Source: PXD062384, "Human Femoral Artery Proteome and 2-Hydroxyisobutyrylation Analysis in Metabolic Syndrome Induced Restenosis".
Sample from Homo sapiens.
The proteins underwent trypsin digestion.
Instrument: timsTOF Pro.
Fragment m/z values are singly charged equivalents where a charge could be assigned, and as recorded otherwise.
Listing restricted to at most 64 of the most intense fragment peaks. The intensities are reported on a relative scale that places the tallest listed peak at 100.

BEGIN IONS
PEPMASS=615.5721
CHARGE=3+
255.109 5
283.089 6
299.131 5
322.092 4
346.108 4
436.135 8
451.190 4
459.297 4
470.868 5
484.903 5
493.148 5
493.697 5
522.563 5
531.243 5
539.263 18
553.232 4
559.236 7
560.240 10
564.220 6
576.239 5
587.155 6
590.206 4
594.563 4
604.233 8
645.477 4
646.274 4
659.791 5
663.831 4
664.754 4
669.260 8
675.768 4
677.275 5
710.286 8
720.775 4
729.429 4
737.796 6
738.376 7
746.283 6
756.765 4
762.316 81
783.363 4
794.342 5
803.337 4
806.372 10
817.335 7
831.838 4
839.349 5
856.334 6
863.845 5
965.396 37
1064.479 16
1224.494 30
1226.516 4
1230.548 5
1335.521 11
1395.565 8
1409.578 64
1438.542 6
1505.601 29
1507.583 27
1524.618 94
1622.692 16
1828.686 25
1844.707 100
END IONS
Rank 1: C(cys)VNGQC(cam)VC(cam)HEGFMGK
Estimated confidence: probable, 90%
Mods: cysteinylation on C1, carbamidomethylation on C6 and carbamidomethylation on C8; Elemental formula: C72H113N23O24S5; Calculated mass: 1843.6932 Da; Error: +0.7 ppm; Matched intensity: 53%; Bonds covered: 8 of 14; Source protein: Tenascin (TNC, P24821); Stretches of unproven order: C8-E10, G11-K15
Annotation: b2 322.09 | b3 436.14 | b4 493.15 | y5 539.26 | y10-NH3^2+ 604.23 | y13^2+ 762.32 | y14-NH3^2+ 803.34 | y8 965.40 | y9 1064.48 | y10 1224.49 | y11-NH3 1335.52 | y12 1409.58 | y13-H2O 1505.60 | y14 1622.69 | precursor 1844.71